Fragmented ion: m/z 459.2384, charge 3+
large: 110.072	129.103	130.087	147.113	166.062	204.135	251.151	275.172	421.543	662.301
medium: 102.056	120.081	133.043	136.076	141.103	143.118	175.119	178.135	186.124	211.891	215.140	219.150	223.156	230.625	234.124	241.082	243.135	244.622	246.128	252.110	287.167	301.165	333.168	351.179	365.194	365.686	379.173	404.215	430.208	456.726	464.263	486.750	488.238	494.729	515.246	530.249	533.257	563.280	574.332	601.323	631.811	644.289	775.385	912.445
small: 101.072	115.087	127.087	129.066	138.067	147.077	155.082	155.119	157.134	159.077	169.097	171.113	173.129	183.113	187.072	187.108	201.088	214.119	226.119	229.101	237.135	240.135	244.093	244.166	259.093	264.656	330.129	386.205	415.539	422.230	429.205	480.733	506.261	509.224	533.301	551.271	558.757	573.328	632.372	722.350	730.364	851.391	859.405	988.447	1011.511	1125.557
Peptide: IHNVHLEEEAGK
P(correct): 99%
Runners-up: -
Elemental formula: C59H94N18O20; Precursor error: +3.0 ppm; Bond coverage: 11 of 11; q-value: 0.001; Observed mass: 1374.693 Da; Residues whose order the peaks leave open: none
What each peak is: 110.072 is H immonium, 129.103 is y1-H2O, 421.543 is y11+++, 147.113 is y1, 251.151 is b2, 130.087 is y1-NH3, 275.172 is y3, 662.301 is y6, 204.135 is y2, 186.124 is y2-H2O, 351.179 is internal-HNV, 456.726 is y8++, 252.110 is internal-HN, 775.385 is y7, 301.165 is b5++, 488.238 is internal-HNVH, 533.257 is y5, 102.056 is E immonium, 631.811 is y11++, 601.323 is b5, 912.445 is y8, 464.263 is b4, 223.156 is a2, 563.280 is y10++, 365.194 is b3, 486.750 is b8++, 404.215 is y4, 215.140 is internal-LE-CO, 644.289 is y6-H2O, 243.135 is internal-LE, 515.246 is y5-H2O, 241.082 is internal-EE-H2O, 1011.511 is y9, 386.205 is y4-H2O, 573.328 is a5, 187.108 is y2-NH3, 101.072 is internal-AG-CO, 1125.557 is y10, 259.093 is internal-EE, 237.135 is internal-VH, 330.129 is internal-EEA, 422.230 is b7++, 129.066 is internal-AG, 201.088 is internal-EA, 551.271 is b9++, 506.261 is y9++, 214.119 is internal-NV

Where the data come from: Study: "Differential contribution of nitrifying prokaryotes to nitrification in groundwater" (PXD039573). Sample conditions: material: groundwater filter biomass (0.2 µm); setting: karstic carbonate rock aquifer groundwater; extract: phenol-chloroform protein extract, in-gel tryptic digest. Proteolysis: trypsin. Fragmentation by HCD; spectra measured on Q Exactive HF.